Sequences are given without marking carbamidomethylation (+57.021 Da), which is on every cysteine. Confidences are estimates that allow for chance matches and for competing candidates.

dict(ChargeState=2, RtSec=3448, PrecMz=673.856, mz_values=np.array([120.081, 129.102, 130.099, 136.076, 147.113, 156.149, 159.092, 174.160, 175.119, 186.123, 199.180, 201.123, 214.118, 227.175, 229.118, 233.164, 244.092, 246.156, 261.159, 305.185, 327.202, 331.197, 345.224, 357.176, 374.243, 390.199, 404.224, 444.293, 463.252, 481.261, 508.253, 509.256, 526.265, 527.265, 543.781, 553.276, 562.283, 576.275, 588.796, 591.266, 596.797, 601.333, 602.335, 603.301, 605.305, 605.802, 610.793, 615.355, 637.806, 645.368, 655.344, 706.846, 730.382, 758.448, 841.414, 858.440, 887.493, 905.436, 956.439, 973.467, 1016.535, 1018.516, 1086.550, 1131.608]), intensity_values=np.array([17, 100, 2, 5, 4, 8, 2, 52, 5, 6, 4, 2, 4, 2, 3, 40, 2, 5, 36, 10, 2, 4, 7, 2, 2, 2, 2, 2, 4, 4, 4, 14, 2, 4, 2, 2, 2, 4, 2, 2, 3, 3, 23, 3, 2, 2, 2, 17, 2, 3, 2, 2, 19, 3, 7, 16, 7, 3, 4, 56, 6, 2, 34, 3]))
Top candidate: FLIDQDGNVVAR
ID confidence: firm
Molecular formula: C59H95N17O19
Theoretical neutral mass: 1345.6990 Da
Bonds covered: 9 of 11
From protein: Glutathione peroxidase (GPX2, Q59WW8)
Species: Candida albicans
Observed mass: 1345.697 Da
Order not fixed by the main ion series: F1-L2, G7-N8
Peak annotations: y9 973.467, a2 233.164, b2 261.159, y10 1086.550, y7 730.382, y6 615.355, imm(F) 120.081, y8 858.440, y8-NH3 841.414, y3 345.224, int NV-CO 186.123, y1 175.119, y2 246.156, int LI-CO 199.180, y9-NH3 956.439, int NV 214.118, int ID 229.118, int DQ 244.092, int ID-CO 201.123, int LI 227.175, y4 444.293, y10++ 543.781, int IDQ 357.176, b3 374.243

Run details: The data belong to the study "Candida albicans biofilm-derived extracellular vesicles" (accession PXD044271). The sample was taken from Candida albicans. Biofilm EVs (20 µg protein) lysed in SDS with sonication, TCA precipitated, SP3 bead cleanup, DTT/IAA, Trypsin/Lys-C digestion; nanoLC (PepMap C18) coupled to Q Exactive, data-dependent MS/MS, Mascot search against Swiss-Prot Fungi. Conditions of this sample: strain: SC5314; material: biofilm-derived extracellular vesicles; medium: RPMI 1640 with HEPES; time: 48 h biofilm growth. Digest: trypsin. Spectra were acquired on Q Exactive HF.